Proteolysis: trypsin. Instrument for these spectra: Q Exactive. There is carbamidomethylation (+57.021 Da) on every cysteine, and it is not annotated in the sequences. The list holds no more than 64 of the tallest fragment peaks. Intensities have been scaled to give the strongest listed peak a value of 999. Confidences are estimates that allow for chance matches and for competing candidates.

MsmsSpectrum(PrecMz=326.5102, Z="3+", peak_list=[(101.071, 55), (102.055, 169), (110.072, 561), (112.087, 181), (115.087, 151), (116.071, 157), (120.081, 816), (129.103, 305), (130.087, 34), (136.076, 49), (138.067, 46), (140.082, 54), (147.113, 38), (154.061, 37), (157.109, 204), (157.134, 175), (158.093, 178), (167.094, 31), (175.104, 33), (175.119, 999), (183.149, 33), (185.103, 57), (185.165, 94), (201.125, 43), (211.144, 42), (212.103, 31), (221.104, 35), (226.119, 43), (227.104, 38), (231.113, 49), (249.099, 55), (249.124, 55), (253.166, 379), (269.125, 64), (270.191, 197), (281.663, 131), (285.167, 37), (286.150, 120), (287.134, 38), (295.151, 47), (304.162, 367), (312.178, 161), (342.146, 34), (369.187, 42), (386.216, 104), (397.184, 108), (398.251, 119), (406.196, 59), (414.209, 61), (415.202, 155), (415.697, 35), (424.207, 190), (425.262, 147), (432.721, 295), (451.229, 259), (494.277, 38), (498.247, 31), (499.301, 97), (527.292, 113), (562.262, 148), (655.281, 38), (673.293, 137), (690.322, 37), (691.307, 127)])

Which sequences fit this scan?
IRQEFER
Chance of being right: 0.99

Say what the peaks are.
175.119 is y1; 304.162 is y2; 451.229 is y3; 226.119 is y3^2; 432.721 is y6^2; 270.191 is b2; 398.251 is b3; 527.292 is b4; 157.109 is y1-H2O; 158.093 is y1-NH3; 286.150 is y2-H2O; 287.134 is y2-NH3; 562.262 is y4-H2O; 690.322 is y5-H2O; 691.307 is y5-NH3; 424.207 is y6-NH3^2; 253.166 is b2-NH3; 499.301 is a4; 285.167 is RQ internal; 414.209 is RQE internal; 101.071 is imm(Q); 102.055 is imm(E); 112.087 is imm(R-NH3); 120.081 is imm(F)